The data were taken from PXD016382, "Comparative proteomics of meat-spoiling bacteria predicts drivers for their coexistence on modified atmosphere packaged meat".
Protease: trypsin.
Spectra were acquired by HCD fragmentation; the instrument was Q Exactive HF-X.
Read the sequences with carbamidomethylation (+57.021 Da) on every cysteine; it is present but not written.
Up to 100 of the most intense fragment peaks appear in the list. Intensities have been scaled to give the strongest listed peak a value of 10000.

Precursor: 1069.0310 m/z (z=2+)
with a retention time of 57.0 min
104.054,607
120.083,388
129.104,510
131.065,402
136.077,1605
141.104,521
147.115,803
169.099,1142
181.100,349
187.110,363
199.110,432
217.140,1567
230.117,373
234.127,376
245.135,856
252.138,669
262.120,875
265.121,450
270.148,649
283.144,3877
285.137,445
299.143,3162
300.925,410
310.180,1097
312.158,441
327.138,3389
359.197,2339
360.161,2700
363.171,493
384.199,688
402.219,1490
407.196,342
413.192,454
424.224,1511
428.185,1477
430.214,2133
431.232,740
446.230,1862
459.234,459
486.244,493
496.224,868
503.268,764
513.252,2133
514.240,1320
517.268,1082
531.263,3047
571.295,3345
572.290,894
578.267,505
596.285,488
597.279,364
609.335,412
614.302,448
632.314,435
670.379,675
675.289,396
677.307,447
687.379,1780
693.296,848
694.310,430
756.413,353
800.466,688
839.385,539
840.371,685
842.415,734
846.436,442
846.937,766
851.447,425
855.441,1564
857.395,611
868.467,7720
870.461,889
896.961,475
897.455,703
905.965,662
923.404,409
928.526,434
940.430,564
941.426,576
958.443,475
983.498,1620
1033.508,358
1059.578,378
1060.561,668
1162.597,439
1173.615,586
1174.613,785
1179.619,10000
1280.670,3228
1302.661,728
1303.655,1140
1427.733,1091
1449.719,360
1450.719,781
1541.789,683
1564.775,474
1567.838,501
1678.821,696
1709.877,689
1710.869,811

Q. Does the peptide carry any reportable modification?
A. None.

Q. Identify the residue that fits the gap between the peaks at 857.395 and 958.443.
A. The peaks are 101.048 apart, matching threonine (T) with residue mass 101.048.

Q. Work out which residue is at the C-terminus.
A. The residue is lysine (K).

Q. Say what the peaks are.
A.
| m/z | ion |
|---|---|
| 120.083 | F immonium |
| 129.104 | y1-H2O |
| 136.077 | Y immonium |
| 141.104 | internal PA-CO |
| 147.115 | y1 |
| 169.099 | internal PA |
| 181.100 | internal TP-H2O |
| 199.110 | internal TP |
| 234.127 | internal NF-CO |
| 252.138 | internal TPA-H2O |
| 262.120 | internal NF |
| 265.121 | internal YT |
| 270.148 | internal TPA |
| 283.144 | internal PAN |
| 299.143 | a2 |
| 310.180 | y2 |
| 312.158 | internal PVD |
| 327.138 | b2 |
| 363.171 | internal NFT |
| 407.196 | y3-NH3 |
| 424.224 | y3 |
| 428.185 | b3 |
| 430.214 | internal PANF |
| 531.263 | internal PANFT |
| 571.295 | y4 |
| 578.267 | b5-H2O |
| 596.285 | b5 |
| 609.335 | internal PVDPTV |
| 693.296 | b6-NH3 |
| 839.385 | b7-H2O |
| 840.371 | b7-NH3 |
| 846.436 | y15-H2O++ |
| 846.937 | y15-H2O++ isotope |
| 851.447 | y7-NH3 |
| 855.441 | y15++ |
| 857.395 | b7 |
| 868.467 | y7 |
| 896.961 | y16-H2O++ |
| 897.455 | y16-NH3++ |
| 905.965 | y16++ |
| 940.430 | b8-H2O |
| 941.426 | b8-H2O isotope |
| 958.443 | b8 |
| 983.498 | y8 |
| 1162.597 | y10-NH3 |
| 1179.619 | y10 |
| 1280.670 | y11 |
| 1427.733 | y12 |
| 1541.789 | y13 |
| 1709.877 | y15 |
| 1710.869 | y15 isotope |

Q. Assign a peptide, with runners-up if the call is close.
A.
  YYTPANFTPVDPTVFNYK (confidence 99%)
Probably co-isolated: MIDVNNFENMQIGLASPDK (2+), giving b2 245.135, y3 359.197, b3 360.161, y4 446.230, b4 459.234, y5 517.268, y7 687.379, y8 800.466, y9 928.526, y11 1173.615, y12 1302.661, y13 1449.719